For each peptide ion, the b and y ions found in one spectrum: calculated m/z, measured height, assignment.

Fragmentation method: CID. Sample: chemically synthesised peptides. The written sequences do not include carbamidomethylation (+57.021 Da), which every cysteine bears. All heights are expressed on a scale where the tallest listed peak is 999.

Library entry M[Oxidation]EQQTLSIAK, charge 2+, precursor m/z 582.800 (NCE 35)
218.150  256 = y2
277.085  230 = b2
331.234  205 = y3
405.144  282 = b3
418.266  999 = y4
444.761  128 = y8²⁺
509.282  51 = y9²⁺
531.350  487 = y5
533.202  307 = b4
632.398  282 = y6
634.250  26 = b5
747.334  256 = b6
760.456  512 = y7
834.366  77 = b7
888.515  743 = y8
947.450  154 = b8
1017.557  128 = y9
1018.487  102 = b9

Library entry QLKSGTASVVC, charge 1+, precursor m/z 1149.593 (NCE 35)
457.277  40 = b4
514.298  90 = b5
535.254  10 = y5
615.346  40 = b6
636.302  30 = y6
686.383  140 = b7
693.324  70 = y7
773.415  70 = b8
780.356  120 = y8
872.484  579 = b9
908.451  500 = y9
971.552  999 = b10
1021.535  60 = y10

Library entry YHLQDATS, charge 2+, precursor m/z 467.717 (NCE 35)
207.098  187 = y2
301.130  62 = b2
393.162  62 = y4
414.214  31 = b3
415.196  999 = b7²⁺
542.272  125 = b4
657.299  62 = b5
728.336  406 = b6
829.384  687 = b7

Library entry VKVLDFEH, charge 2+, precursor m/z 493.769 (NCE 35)
156.077  60 = y1
228.171  200 = b2
285.119  20 = y2
327.239  130 = b3
380.187  10 = y6²⁺
416.234  10 = b7²⁺
432.188  210 = y3
440.323  60 = b4
444.235  250 = y7²⁺
547.215  160 = y4
555.350  200 = b5
660.299  380 = y5
702.419  20 = b6
759.367  999 = y6
831.461  100 = b7

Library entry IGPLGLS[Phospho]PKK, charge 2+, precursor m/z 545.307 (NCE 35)
171.113  20 = b2
268.166  70 = b3
275.208  20 = y2
326.675  20 = y5²⁺
355.186  10 = y6²⁺
372.261  120 = y3
381.250  90 = b4
411.728  579 = y7²⁺
438.271  120 = b5
460.254  999 = y8²⁺
472.254  80 = b9²⁺
488.765  430 = y9²⁺
539.259  120 = y4
551.355  60 = b6
652.343  40 = y5
709.364  240 = y6
718.354  20 = b7
815.406  40 = b8
822.448  60 = y7
919.501  70 = y8
943.501  130 = b9
976.523  30 = y9